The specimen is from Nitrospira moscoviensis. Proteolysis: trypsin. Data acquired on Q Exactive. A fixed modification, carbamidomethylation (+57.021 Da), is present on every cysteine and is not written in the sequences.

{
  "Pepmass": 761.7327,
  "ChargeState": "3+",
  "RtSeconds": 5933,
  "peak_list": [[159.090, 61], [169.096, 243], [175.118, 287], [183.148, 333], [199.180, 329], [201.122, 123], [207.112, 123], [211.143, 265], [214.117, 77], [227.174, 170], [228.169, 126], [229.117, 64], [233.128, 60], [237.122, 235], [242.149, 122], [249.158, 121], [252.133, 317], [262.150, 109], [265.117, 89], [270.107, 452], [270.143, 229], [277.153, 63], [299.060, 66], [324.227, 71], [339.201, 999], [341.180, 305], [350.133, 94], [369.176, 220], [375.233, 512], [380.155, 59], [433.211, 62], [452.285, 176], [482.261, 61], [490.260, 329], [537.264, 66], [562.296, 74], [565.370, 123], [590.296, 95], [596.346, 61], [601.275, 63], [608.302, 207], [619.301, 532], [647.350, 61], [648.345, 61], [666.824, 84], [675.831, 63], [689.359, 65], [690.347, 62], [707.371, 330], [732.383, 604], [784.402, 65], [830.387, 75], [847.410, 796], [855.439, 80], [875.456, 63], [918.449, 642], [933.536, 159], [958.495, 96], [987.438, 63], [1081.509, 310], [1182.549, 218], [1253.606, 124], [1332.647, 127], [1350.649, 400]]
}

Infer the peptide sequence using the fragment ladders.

The precursor sits at m/z 761.7327 with charge 3+, so the neutral mass is 2282.176 Da.

Stepping through the y ions from the C-terminus, beginning from water plus a proton (19.018):
y1 175.118: +156.100 = R
y2 262.150: +87.032 = S
y3 375.233: +113.083 = L/I
y4 490.260: +115.027 = D
y5 619.301: +129.041 = E
y6 732.383: +113.082 = L/I
y7 847.410: +115.027 = D
y8 918.449: +71.039 = A
y9 1081.509: +163.060 = Y
y10 1182.549: +101.040 = T
y12 1350.649: +168.100 = perhaps A + P (order unknown)
Final y -> MH+: 932.53 = residues left unassigned

Beginning at a proton (1.007), read the b ions from the N-terminus:
b2 227.174: +226.167 = a gap consistent with L/I + L/I
b3 324.227: +97.053 = P
b5 565.370: +241.143 = perhaps L/I + Q (order unknown)
b? 933.536: +368.166 = residues left unassigned

That gives [226.167 Da]P[241.143 Da][368.166 Da][168.100 Da]TYADLEDLSR; these steps do not settle the rest. Each L may be isoleucine.

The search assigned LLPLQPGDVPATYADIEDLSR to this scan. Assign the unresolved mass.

LL weighs 226.168, for the gap of 226.167.
LQ weighs 241.143, for the gap of 241.143.
PGDV weighs 368.170, for the gap of 368.166.
PA weighs 168.090, for the gap of 168.100.
The whole peptide comes to 2282.179 Da, against 2282.176 measured.

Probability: 99%
Fragment annotation:
internal PLQ	339.201
y7	847.410
y8	918.449
y6	732.383
y5	619.301
y3	375.233
internal PGD	270.107
y12	1350.649
internal LP-CO	183.148
a2	199.180
y4	490.260
internal PAT-H2O	252.133
y9	1081.509
y1	175.118
internal LP	211.143
internal PA	169.096
y4-NH3^2	237.122
internal PAT	270.143
internal PGDV	369.176
y10	1182.549
internal PLQPGD	608.302
internal LPLQ	452.285
b2	227.174
b9	933.536
y12-H2O	1332.647
internal LS	201.122
b5	565.370
internal LQ	242.149
y2	262.150
internal YAD	350.133
internal TY	265.117
y12-H2O^2	666.824
y7-NH3	830.387
b3	324.227
internal PGDVPA	537.264
internal DI	229.117
y12^2	675.831